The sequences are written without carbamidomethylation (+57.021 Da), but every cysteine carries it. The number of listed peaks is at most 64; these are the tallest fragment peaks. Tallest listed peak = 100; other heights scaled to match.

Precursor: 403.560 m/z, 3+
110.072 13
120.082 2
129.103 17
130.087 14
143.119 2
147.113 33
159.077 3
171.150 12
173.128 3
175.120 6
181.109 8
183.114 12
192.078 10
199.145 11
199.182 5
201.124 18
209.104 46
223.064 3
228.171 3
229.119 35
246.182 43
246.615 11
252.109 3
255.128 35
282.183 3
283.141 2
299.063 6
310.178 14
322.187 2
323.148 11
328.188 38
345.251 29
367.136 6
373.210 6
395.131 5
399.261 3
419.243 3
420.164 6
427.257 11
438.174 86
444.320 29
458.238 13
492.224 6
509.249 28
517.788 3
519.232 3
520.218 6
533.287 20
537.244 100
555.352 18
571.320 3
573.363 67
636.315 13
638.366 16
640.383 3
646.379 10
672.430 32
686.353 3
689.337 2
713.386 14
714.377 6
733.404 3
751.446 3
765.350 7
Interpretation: AHNDVVEVVVK (0.99)
Mods: none
Formula: C53H89N15O17
Theoretical neutral mass: 1207.6561 Da
Intensity explained: 77%
Protein match: Poly [ADP-ribose] polymerase tankyrase-2 (TNKS2, Q9H2K2)
Annotation:
- 147.113: y1 +K
- 246.182: y2 +V
- 345.251: y3 +V
- 173.128: y3(2+)
- 444.320: y4 +V
- 573.363: y5 +E
- 672.430: y6 +V
- 209.104: b2 +AH
- 323.148: b3 +N
- 438.174: b4 +D
- 537.244: b5 +V
- 636.315: b6 +V
- 765.350: b7 +E
- 129.103: y1-18
- 130.087: y1-17
- 228.171: y2-18
- 555.352: y5-18
- 420.164: b4-18
- 519.232: b5-18
- 520.218: b5-17
- 181.109: a2
- 509.249: a5
- 171.150: internal VV-28
- 199.145: internal VV
- 201.124: internal VE-28
- 229.119: internal VE
- 252.109: internal HN
- 310.178: internal VVE-18
- 328.188: internal VVE
- 367.136: internal HND
- 427.257: internal VVEV
- 110.072: H immonium

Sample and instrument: Species: Homo sapiens. Protein cleavage by trypsin. Fragmentation was done with HCD.